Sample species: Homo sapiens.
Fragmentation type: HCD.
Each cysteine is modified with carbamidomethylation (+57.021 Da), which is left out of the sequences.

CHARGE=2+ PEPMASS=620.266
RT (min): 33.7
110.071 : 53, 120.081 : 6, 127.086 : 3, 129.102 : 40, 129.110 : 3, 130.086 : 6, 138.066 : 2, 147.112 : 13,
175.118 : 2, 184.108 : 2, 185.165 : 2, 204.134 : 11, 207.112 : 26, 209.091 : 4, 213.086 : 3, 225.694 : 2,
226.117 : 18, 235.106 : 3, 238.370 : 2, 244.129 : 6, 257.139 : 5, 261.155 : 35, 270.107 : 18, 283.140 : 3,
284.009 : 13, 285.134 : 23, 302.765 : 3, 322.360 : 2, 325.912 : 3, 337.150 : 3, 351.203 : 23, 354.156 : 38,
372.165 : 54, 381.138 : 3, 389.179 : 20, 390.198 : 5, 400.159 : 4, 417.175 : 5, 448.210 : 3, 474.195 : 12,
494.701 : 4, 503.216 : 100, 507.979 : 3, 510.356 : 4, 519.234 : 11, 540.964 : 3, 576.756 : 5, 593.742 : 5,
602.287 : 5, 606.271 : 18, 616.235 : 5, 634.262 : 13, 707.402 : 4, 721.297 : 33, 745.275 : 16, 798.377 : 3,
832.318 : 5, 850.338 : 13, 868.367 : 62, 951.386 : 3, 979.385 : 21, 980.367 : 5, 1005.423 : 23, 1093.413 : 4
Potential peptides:
1. SFHFDSEENK, probability 99%
Modifications: none
Source protein: Transmembrane 4 L6 family member 20 (TM4SF20, Q53R12)
Location: 174-183
Species: Homo sapiens
Precursor neutral mass: 1238.517 Da
Stretches of unproven order: none
Peak assignments: 110.071 = immonium H | 120.081 = immonium F | 129.102 = y1-H2O | 130.086 = y1-NH3 | 147.112 = y1 | 207.112 = a2 | 235.106 = b2 | 244.129 = y2-NH3 | 257.139 = internal FH-CO | 261.155 = y2 | 285.134 = internal FH | 354.156 = b3-H2O | 372.165 = b3 | 390.198 = y3 | 400.159 = internal HFD | 494.701 = y8-NH3²⁺ | 503.216 = y8²⁺ | 519.234 = b4 | 576.756 = y9²⁺ | 606.271 = y5 | 634.262 = b5 | 721.297 = b6 | 832.318 = b7-H2O | 850.338 = b7 | 868.367 = y7 | 951.386 = a8 | 979.385 = b8 | 1005.423 = y8 | 1093.413 = b9